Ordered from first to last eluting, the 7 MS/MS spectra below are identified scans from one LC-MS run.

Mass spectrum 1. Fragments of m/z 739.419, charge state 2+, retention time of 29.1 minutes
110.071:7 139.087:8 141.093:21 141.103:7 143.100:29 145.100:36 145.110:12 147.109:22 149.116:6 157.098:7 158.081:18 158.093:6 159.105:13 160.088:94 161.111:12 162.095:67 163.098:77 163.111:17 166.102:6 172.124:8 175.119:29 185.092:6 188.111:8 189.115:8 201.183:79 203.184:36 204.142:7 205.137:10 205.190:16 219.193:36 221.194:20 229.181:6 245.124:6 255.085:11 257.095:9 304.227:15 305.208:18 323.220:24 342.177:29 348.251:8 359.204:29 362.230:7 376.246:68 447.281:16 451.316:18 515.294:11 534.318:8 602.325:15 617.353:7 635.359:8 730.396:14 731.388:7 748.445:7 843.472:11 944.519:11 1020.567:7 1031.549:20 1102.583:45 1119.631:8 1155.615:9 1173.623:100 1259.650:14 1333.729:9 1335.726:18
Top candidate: [+304.2054]-AASTLQSGVPSR
Chance of being right: 99%
Modifications: an iTRAQ 8-plex tag on the N-terminus
Bond coverage: 10 of 11
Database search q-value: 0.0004
Ion assignments:
110.071 7 ?
139.087 8 ?
141.093 21 ?
141.103 7 ?
143.100 29 ?
145.100 36 ?
145.110 12 ?
147.109 22 ?
149.116 6 ?
157.098 7 ?
158.081 18 ?
158.093 6 y1-NH3
159.105 13 ?
160.088 94 ?
161.111 12 ?
162.095 67 ?
163.098 77 ?
163.111 17 ?
166.102 6 ?
172.124 8 ?
175.119 29 y1
185.092 6 ?
188.111 8 ?
189.115 8 ?
201.183 79 ?
203.184 36 ?
204.142 7 ?
205.137 10 ?
205.190 16 ?
219.193 36 ?
221.194 20 ?
229.181 6 ?
245.124 6 y2-NH3
255.085 11 ?
257.095 9 ?
304.227 15 ?
305.208 18 ?
323.220 24 ?
342.177 29 y3-NH3
348.251 8 a1
359.204 29 y3
362.230 7 ?
376.246 68 b1
447.281 16 b2
451.316 18 ?
515.294 11 y5
534.318 8 b3
602.325 15 y6
617.353 7 b4-H2O
635.359 8 b4
730.396 14 y7
731.388 7 ?
748.445 7 b5
843.472 11 y8
944.519 11 y9
1020.567 7 b8
1031.549 20 y10
1102.583 45 y11
1119.631 8 b9
1155.615 9 ?
1173.623 100 ?
1259.650 14 ?
1333.729 9 ?
1335.726 18 ?

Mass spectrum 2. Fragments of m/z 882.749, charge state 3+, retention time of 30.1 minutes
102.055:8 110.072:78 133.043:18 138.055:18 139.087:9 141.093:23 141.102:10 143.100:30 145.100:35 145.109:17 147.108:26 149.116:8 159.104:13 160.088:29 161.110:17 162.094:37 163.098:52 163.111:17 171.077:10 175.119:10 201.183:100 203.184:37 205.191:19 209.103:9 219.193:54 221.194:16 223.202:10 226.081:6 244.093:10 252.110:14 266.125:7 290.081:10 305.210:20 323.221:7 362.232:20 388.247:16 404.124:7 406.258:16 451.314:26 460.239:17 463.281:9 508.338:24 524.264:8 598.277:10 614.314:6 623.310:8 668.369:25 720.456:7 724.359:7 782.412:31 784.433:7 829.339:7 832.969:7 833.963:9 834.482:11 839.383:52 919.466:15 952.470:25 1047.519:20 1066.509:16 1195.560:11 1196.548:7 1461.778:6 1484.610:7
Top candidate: [+304.2054]-TGC[+57.0215]TDINEC[+57.0215]EIGAHNC[+57.0215]GK[+304.2054] selected as M+2
Chance of being right: 99%
Modifications: an iTRAQ 8-plex tag on the N-terminus, carbamidomethylation on C3, carbamidomethylation on C9, carbamidomethylation on C16 and an iTRAQ 8-plex tag on K18
Bond coverage: 15 of 17
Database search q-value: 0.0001
Ion assignments:
102.055 8 immonium E
110.072 78 immonium H
133.043 18 immonium C(cam)
138.055 18 ?
139.087 9 ?
141.093 23 ?
141.102 10 ?
143.100 30 ?
145.100 35 ?
145.109 17 ?
147.108 26 ?
149.116 8 ?
159.104 13 ?
160.088 29 ?
161.110 17 ?
162.094 37 ?
163.098 52 ?
163.111 17 ?
171.077 10 ?
175.119 10 ?
201.183 100 ?
203.184 37 ?
205.191 19 ?
209.103 9 ?
219.193 54 ?
221.194 16 ?
223.202 10 ?
226.081 6 ?
244.093 10 ?
252.110 14 ?
266.125 7 int. GAH
290.081 10 ?
305.210 20 intact tag
323.221 7 ?
362.232 20 ?
388.247 16 ?
404.124 7 int. NEC[+57.0215]
406.258 16 b1
451.314 26 y1
460.239 17 y5++
463.281 9 b2
508.338 24 y2
524.264 8 y7++
598.277 10 ?
614.314 6 ?
623.310 8 b3
668.369 25 y3
720.456 7 ?
724.359 7 b4
782.412 31 y4
784.433 7 ?
829.339 7 ?
832.969 7 ?
833.963 9 ?
834.482 11 ?
839.383 52 b5
919.466 15 y5
952.470 25 b6
1047.519 20 y7
1066.509 16 b7
1195.560 11 b8
1196.548 7 ?
1461.778 6 ?
1484.610 7 b10

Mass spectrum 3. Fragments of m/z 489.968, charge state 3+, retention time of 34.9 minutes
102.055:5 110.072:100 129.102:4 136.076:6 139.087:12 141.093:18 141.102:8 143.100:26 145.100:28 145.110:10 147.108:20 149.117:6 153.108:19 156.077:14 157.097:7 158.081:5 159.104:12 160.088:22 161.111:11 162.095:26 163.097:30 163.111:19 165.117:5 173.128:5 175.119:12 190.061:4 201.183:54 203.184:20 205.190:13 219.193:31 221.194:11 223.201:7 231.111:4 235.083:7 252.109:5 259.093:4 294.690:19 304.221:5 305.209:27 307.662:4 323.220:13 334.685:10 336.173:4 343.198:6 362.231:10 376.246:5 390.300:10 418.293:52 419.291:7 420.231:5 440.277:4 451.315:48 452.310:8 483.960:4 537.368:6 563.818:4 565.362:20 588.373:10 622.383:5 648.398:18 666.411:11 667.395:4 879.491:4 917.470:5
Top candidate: [+304.2054]-IFTVNHK[+304.2054] selected as M+1
Chance of being right: 90%
Modifications: an iTRAQ 8-plex tag on the N-terminus and an iTRAQ 8-plex tag on K7
Bond coverage: 5 of 6
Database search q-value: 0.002
Ion assignments:
102.055 5 ?
110.072 100 immonium H
129.102 4 ?
136.076 6 ?
139.087 12 ?
141.093 18 ?
141.102 8 ?
143.100 26 ?
145.100 28 ?
145.110 10 ?
147.108 20 ?
149.117 6 ?
153.108 19 ?
156.077 14 ?
157.097 7 ?
158.081 5 ?
159.104 12 ?
160.088 22 ?
161.111 11 ?
162.095 26 ?
163.097 30 ?
163.111 19 ?
165.117 5 ?
173.128 5 ?
175.119 12 ?
190.061 4 ?
201.183 54 ?
203.184 20 ?
205.190 13 ?
219.193 31 ?
221.194 11 ?
223.201 7 ?
231.111 4 ?
235.083 7 ?
252.109 5 ?
259.093 4 ?
294.690 19 y2++
304.221 5 ?
305.209 27 intact tag
307.662 4 ?
323.220 13 ?
334.685 10 ?
336.173 4 ?
343.198 6 y3-NH3++
362.231 10 ?
376.246 5 ?
390.300 10 a1
418.293 52 b1
419.291 7 ?
420.231 5 ?
440.277 4 ?
451.315 48 y1
452.310 8 ?
483.960 4 p-NH3+++
537.368 6 a2
563.818 4 ?
565.362 20 b2
588.373 10 y2
622.383 5 ?
648.398 18 b3-H2O
666.411 11 b3
667.395 4 ?
879.491 4 ?
917.470 5 ?

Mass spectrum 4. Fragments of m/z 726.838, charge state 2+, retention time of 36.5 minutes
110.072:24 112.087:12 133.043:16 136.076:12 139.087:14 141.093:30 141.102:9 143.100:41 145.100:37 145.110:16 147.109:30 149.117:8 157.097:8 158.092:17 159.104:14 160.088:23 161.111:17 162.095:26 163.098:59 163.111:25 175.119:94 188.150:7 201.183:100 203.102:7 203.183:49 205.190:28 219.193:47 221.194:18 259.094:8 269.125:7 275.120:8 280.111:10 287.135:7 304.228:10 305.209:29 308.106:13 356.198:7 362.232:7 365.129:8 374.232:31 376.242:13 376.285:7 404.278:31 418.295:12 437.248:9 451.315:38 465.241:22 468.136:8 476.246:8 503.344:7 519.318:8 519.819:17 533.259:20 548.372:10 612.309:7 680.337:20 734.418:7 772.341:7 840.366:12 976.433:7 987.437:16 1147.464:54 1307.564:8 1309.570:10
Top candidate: [+304.2054]-C[+57.0215]FC[+57.0215]FGATER selected as M+1
Chance of being right: 99%
Modifications: an iTRAQ 8-plex tag on the N-terminus, carbamidomethylation on C1 and carbamidomethylation on C3
Bond coverage: 5 of 8
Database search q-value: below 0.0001
Ion assignments:
110.072 24 ?
112.087 12 immonium R-NH3
133.043 16 immonium C(cam)
136.076 12 ?
139.087 14 ?
141.093 30 ?
141.102 9 ?
143.100 41 ?
145.100 37 ?
145.110 16 ?
147.109 30 ?
149.117 8 ?
157.097 8 ?
158.092 17 y1-NH3
159.104 14 ?
160.088 23 ?
161.111 17 ?
162.095 26 ?
163.098 59 ?
163.111 25 ?
175.119 94 y1
188.150 7 ?
201.183 100 ?
203.102 7 ?
203.183 49 ?
205.190 28 ?
219.193 47 ?
221.194 18 ?
259.094 8 ?
269.125 7 ?
275.120 8 ?
280.111 10 ?
287.135 7 y2-NH3
304.228 10 ?
305.209 29 ?
308.106 13 ?
356.198 7 ?
362.232 7 ?
365.129 8 ?
374.232 31 ?
376.242 13 ?
376.285 7 ?
404.278 31 ?
418.295 12 ?
437.248 9 a1
451.315 38 ?
465.241 22 b1
468.136 8 ?
476.246 8 y4
503.344 7 ?
519.318 8 ?
519.819 17 ?
533.259 20 ?
548.372 10 ?
612.309 7 b2
680.337 20 y6
734.418 7 ?
772.341 7 b3
840.366 12 y7
976.433 7 b5
987.437 16 y8
1147.464 54 ?
1307.564 8 ?
1309.570 10 ?

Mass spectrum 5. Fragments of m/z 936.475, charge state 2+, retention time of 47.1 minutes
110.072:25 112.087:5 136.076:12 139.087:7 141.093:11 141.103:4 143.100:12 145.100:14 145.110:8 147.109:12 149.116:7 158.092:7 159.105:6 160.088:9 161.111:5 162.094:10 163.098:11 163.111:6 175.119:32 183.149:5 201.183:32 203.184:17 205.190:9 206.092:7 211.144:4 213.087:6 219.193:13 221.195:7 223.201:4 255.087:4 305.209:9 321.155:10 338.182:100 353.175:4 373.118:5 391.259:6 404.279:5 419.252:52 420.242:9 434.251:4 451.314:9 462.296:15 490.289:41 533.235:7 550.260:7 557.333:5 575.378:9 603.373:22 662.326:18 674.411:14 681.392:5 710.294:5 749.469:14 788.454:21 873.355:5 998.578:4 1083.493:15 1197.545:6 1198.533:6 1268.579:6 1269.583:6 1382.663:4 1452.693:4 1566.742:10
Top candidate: [+304.2054]-NALANPLYC[+57.0215]PDYR selected as M+1
Chance of being right: 99%
Modifications: an iTRAQ 8-plex tag on the N-terminus and carbamidomethylation on C9
Bond coverage: 10 of 12
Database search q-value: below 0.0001
Ion assignments:
110.072 25 ?
112.087 5 immonium R-NH3
136.076 12 immonium Y
139.087 7 ?
141.093 11 ?
141.103 4 ?
143.100 12 ?
145.100 14 ?
145.110 8 ?
147.109 12 ?
149.116 7 ?
158.092 7 y1-NH3
159.105 6 ?
160.088 9 ?
161.111 5 ?
162.094 10 ?
163.098 11 ?
163.111 6 ?
175.119 32 y1
183.149 5 int. PL-CO
201.183 32 ?
203.184 17 ?
205.190 9 ?
206.092 7 ?
211.144 4 int. PL
213.087 6 int. PD
219.193 13 ?
221.195 7 ?
223.201 4 ?
255.087 4 ?
305.209 9 ?
321.155 10 y2-NH3
338.182 100 y2
353.175 4 ?
373.118 5 int. C[+57.0215]PD
391.259 6 a1
404.279 5 ?
419.252 52 b1
420.242 9 ?
434.251 4 ?
451.314 9 ?
462.296 15 a2
490.289 41 b2
533.235 7 y4-NH3
550.260 7 y4
557.333 5 ?
575.378 9 a3
603.373 22 b3
662.326 18 ?
674.411 14 b4
681.392 5 ?
710.294 5 y5
749.469 14 ?
788.454 21 b5
873.355 5 y6
998.578 4 b7
1083.493 15 y8
1197.545 6 y9
1198.533 6 ?
1268.579 6 y10
1269.583 6 y10 iso1
1382.663 4 ?
1452.693 4 y12
1566.742 10 ?

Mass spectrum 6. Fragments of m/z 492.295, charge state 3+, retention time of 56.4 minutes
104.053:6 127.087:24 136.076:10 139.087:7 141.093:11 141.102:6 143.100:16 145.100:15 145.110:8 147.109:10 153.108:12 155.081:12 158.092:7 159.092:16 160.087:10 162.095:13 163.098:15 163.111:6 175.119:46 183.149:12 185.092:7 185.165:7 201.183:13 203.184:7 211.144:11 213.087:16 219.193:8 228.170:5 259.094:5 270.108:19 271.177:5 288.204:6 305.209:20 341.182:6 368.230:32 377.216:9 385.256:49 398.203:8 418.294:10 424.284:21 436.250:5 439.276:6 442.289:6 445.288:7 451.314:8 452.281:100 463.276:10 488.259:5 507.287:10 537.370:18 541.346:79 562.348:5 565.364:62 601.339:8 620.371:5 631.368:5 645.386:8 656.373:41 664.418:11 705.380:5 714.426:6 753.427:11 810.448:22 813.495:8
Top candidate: [+304.2054]-FLVGPDGVPLR selected as M+1
Chance of being right: 99%
Modifications: an iTRAQ 8-plex tag on the N-terminus
Bond coverage: 9 of 10
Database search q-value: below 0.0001
Ion assignments:
104.053 6 ?
127.087 24 int. GP-CO
136.076 10 ?
139.087 7 ?
141.093 11 ?
141.102 6 ?
143.100 16 ?
145.100 15 ?
145.110 8 ?
147.109 10 ?
153.108 12 ?
155.081 12 int. GP
158.092 7 y1-NH3
159.092 16 ?
160.087 10 ?
162.095 13 ?
163.098 15 ?
163.111 6 ?
175.119 46 y1
183.149 12 int. PL-CO
185.092 7 int. PD-CO
185.165 7 ?
201.183 13 ?
203.184 7 ?
211.144 11 int. PL
213.087 16 int. PD
219.193 8 ?
228.170 5 ?
259.094 5 ?
270.108 19 int. GPD
271.177 5 y5++
288.204 6 y2
305.209 20 ?
341.182 6 ?
368.230 32 y3-NH3
377.216 9 y7++
385.256 49 y3
398.203 8 ?
418.294 10 ?
424.284 21 a1
436.250 5 ?
439.276 6 ?
442.289 6 ?
445.288 7 ?
451.314 8 ?
452.281 100 b1
463.276 10 ?
488.259 5 ?
507.287 10 ?
537.370 18 a2
541.346 79 y5
562.348 5 ?
565.364 62 b2
601.339 8 ?
620.371 5 ?
631.368 5 ?
645.386 8 ?
656.373 41 y6
664.418 11 ?
705.380 5 ?
714.426 6 ?
753.427 11 y7
810.448 22 y8
813.495 8 ?

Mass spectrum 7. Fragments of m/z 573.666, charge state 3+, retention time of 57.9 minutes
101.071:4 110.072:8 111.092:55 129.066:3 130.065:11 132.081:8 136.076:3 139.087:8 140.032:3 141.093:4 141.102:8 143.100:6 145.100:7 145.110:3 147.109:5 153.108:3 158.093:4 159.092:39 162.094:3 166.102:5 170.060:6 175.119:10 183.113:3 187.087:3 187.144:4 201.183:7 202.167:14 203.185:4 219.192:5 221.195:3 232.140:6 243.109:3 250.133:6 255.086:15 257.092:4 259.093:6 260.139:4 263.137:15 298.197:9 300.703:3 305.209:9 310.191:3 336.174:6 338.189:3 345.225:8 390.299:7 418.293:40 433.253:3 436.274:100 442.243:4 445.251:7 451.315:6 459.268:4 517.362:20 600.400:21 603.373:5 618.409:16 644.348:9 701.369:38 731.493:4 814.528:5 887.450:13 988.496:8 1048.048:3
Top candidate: [+304.2054]-IVTITWGGQNIGR
Chance of being right: 99%
Modifications: an iTRAQ 8-plex tag on the N-terminus
Bond coverage: 11 of 12
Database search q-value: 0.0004
Ion assignments:
101.071 4 immonium Q
110.072 8 ?
111.092 55 ?
129.066 3 ?
130.065 11 ?
132.081 8 ?
136.076 3 ?
139.087 8 ?
140.032 3 ?
141.093 4 ?
141.102 8 ?
143.100 6 ?
145.100 7 ?
145.110 3 ?
147.109 5 ?
153.108 3 ?
158.093 4 y1-NH3
159.092 39 immonium W
162.094 3 ?
166.102 5 ?
170.060 6 ?
175.119 10 y1
183.113 3 ?
187.087 3 ?
187.144 4 ?
201.183 7 ?
202.167 14 ?
203.185 4 ?
219.192 5 ?
221.195 3 ?
232.140 6 y2
243.109 3 int. GGQ
250.133 6 ?
255.086 15 ?
257.092 4 ?
259.093 6 ?
260.139 4 ?
263.137 15 ?
298.197 9 ?
300.703 3 ?
305.209 9 ?
310.191 3 ?
336.174 6 ?
338.189 3 ?
345.225 8 y3
390.299 7 a1
418.293 40 b1
433.253 3 ?
436.274 100 ?
442.243 4 y4-NH3
445.251 7 ?
451.315 6 ?
459.268 4 y4
517.362 20 b2
600.400 21 b3-H2O
603.373 5 ?
618.409 16 b3
644.348 9 y6
701.369 38 y7
731.493 4 b4
814.528 5 b5-H2O
887.450 13 y8
988.496 8 y9
1048.048 3 ?

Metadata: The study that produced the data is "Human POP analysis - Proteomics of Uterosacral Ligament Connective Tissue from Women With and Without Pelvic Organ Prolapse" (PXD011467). The sample under study is from Homo sapiens. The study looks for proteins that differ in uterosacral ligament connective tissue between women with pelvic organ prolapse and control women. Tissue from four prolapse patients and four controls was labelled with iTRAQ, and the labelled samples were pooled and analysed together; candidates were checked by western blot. Tissue ground in liquid nitrogen, extracted in SDS/DTT/Tris buffer at 95 °C with sonication, tryptic digestion, iTRAQ labelling, LC-MS/MS on a Q Exactive. Conditions of this sample: material: uterosacral ligament connective tissue. The protein sample was treated with trypsin for digestion. MS instrument: Q Exactive.